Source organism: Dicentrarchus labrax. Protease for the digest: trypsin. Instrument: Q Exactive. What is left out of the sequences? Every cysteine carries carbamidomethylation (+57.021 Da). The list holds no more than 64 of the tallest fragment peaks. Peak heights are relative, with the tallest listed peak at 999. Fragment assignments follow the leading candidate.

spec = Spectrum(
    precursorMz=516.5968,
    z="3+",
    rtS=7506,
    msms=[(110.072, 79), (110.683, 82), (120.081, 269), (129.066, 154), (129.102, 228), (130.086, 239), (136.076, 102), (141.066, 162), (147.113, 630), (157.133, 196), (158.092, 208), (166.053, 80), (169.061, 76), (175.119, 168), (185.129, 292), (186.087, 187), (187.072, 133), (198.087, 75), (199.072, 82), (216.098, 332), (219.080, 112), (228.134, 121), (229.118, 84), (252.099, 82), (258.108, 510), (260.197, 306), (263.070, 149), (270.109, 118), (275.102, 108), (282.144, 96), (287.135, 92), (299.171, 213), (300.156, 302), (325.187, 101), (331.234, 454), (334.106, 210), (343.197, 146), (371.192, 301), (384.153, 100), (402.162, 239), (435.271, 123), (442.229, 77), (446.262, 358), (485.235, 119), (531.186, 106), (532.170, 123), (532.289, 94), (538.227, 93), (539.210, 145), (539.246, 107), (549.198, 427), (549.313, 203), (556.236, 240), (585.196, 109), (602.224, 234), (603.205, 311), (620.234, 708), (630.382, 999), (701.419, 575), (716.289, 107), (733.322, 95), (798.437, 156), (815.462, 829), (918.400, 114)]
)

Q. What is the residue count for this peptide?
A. It has 15 residues.

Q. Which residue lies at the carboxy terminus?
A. Lysine, symbol K.

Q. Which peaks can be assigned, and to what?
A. y1 147.113; y2 260.197; y3 331.234; y4 446.262; y6 630.382; y7 701.419; y8 815.462; b2 216.098; b3 287.135; b4 402.162; b5 549.198; b6 620.234; b7 733.322; b9 918.400; y1-18 129.102; y1-17 130.086; y8-17 798.437; b2-18 198.087; b2-17 199.072; b3-17 270.109; b4-18 384.153; b5-18 531.186; b5-17 532.170; b6-64 556.236; b6-18 602.224; b6-17 603.205; b7-17 716.289; internal-AL-28 157.133; internal-NA-28 158.092; internal-AL 185.129; internal-NA 186.087; internal-AD 187.072; internal-M(+15.99)A 219.080; internal-LN 228.134; internal-ADA 258.108; internal-DM(+15.99) 263.070; internal-ALN 299.171; internal-LAD 300.156; internal-ADM(+15.99) 334.106; internal-ALAD 371.192

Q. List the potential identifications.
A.
1) TNADM(+15.99)ALNALADALK - confident, 99%

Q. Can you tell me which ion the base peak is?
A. Ion: y6. m/z: 630.382. Corresponds to the last 6 residues (LADALK), charge 1+.

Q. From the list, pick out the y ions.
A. y1, y2, y3, y4, y6, y7 and y8.

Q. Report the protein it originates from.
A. Alanine--glyoxylate aminotransferase (A0A8C4EA06), residues 409 to 423 (other genes whose proteins hold it: 7).